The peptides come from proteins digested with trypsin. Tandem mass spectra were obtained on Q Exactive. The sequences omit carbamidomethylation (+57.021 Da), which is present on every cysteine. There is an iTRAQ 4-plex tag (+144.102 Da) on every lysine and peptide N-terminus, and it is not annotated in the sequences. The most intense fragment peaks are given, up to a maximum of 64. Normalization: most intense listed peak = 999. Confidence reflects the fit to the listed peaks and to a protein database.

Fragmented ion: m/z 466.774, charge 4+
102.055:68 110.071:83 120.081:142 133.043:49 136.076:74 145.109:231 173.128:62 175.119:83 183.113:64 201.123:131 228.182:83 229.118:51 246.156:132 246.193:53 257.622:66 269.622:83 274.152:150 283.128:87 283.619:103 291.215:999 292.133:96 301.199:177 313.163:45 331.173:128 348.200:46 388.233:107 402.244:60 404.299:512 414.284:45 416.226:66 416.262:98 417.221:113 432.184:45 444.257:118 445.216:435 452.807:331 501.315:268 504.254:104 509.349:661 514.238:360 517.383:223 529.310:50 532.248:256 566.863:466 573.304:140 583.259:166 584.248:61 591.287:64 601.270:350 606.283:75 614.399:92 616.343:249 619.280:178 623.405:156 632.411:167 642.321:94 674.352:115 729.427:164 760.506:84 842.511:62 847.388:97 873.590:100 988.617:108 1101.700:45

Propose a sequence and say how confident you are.
  EGNSSLDIKDLIK, 99%

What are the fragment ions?
imm E (102.055) | tag ion (145.109) | int SL-CO (173.128) | int SL-H2O (183.113) | int SL (201.123) | int LD (229.118) | a1 (246.156) | b1 (274.152) | y1 (291.215) | b2-H2O (313.163) | b2 (331.173) | int KD (388.233) | y2 (404.299) | a3 (417.221) | b3 (445.216) | y5++ (452.807) | int DIK (501.315) | a4 (504.254) | y6++ (509.349) | b4-H2O (514.238) | y3 (517.383) | b4 (532.248) | y7++ (566.863) | a5 (591.287) | b5-H2O (601.270) | y4-H2O (614.399) | int DIKD (616.343) | b5 (619.280) | y8++ (623.405) | y4 (632.411) | b10++ (674.352) | b7 (847.388)

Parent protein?
Calcium-binding tyrosine phosphorylation-regulated protein (Cabyr, Q9D424), residues 49 to 61.

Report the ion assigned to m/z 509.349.
The peak at m/z 509.349 comes from y6++, that is, the last 6 residues (IKDLIK), charge 2+.